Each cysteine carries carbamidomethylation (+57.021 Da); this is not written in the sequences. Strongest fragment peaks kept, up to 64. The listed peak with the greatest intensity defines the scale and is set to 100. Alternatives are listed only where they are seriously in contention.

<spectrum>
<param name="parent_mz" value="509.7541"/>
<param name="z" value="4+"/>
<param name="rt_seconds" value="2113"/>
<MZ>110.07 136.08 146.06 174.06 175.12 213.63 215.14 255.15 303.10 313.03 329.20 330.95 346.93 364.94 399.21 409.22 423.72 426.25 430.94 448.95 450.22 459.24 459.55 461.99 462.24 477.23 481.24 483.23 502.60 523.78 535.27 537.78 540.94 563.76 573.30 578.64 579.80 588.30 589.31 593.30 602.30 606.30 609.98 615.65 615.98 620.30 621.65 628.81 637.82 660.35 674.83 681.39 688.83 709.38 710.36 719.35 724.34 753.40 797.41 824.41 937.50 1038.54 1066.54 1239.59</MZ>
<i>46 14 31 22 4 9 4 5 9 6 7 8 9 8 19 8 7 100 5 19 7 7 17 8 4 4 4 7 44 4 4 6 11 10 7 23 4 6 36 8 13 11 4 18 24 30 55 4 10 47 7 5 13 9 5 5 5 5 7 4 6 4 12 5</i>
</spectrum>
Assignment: [+42.0106]-MELDHRTSGGLHAYPGPR
Probability: 99%
Not ruled out: -
Modifications: acetylation on the N-terminus
Formula: C87H134N28O27S
Calculated monoisotopic mass: 2034.9694 Da
Error: +8.8 ppm
Matched intensity: 68%
Backbone bonds with an ion: 11 of 17
Order not shown by the fragments: H5-G10, G16-P17
Fragment matches: 110.07 immonium H; 136.08 immonium Y; 146.06 a(1); 174.06 b(1); 175.12 y(1); 213.63 y(4)++; 255.15 y(2)-NH3; 303.10 b(2); 329.20 y(3); 399.21 y(7)++; 409.22 y(4)-NH3; 426.25 y(4); 459.55 b(12)+++; 483.23 b(13)+++; 502.60 y(14)+++; 540.94 y(15)+++; 563.76 b(10)++; 578.64 y(16)+++; 589.31 y(5); 620.30 b(11)++; 621.65 y(17)+++; 660.35 y(6); 688.83 b(12)++; 724.34 b(13)++; 753.40 y(14)++; 797.41 y(7); 1239.59 b(11)

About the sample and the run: This one is from Homo sapiens. Proteolytic enzyme: trypsin. Fragment ions were generated by HCD.